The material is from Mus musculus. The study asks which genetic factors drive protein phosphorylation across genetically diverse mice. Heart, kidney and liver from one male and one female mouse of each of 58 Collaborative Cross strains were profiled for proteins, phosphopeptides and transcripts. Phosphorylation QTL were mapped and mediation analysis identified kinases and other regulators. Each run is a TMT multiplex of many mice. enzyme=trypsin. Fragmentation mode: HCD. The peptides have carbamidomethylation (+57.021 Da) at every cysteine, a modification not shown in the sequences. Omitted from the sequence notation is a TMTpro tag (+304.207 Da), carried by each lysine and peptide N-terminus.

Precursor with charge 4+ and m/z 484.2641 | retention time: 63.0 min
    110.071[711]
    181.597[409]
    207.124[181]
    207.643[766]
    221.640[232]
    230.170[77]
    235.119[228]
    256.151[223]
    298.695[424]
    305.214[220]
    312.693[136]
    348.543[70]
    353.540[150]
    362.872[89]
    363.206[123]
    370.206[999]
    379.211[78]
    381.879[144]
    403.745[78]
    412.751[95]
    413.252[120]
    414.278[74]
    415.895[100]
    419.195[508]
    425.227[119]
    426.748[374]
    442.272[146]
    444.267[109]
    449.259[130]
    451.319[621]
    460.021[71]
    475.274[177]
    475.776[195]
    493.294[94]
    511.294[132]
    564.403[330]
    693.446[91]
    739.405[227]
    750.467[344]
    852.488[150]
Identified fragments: 370.206 is b4-H3PO4^2; 110.071 is immonium H; 451.319 is y1; 419.195 is b4^2; 426.748 is b5-H3PO4^2; 750.467 is y4; 564.403 is y2; 221.640 is b1^2; 235.119 is int. PH; 739.405 is b4-H3PO4; 256.151 is b2-H3PO4^2; 305.214 is whole tag; 475.776 is b6-H3PO4^2 13C; 207.124 is int. PH-CO; 475.274 is b6-H3PO4^2; 852.488 is b5-H3PO4; 442.272 is b1; 312.693 is b3-H3PO4^2; 511.294 is b2-H3PO4; 444.267 is y5^2; 693.446 is y3; 414.278 is a1
Peptide: HS(ph)LDLPHGELK
Confidence: 99%
Alternative assignments: none close
Molecular formula: C71[13C]14H139N18[15N]4O26P; Backbone bonds with an ion: 7 of 10; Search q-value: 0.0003; Protein's organism: Mus musculus; Measured neutral mass: 1933.027 Da; Stretches of unproven order: S2-D4, L5-P6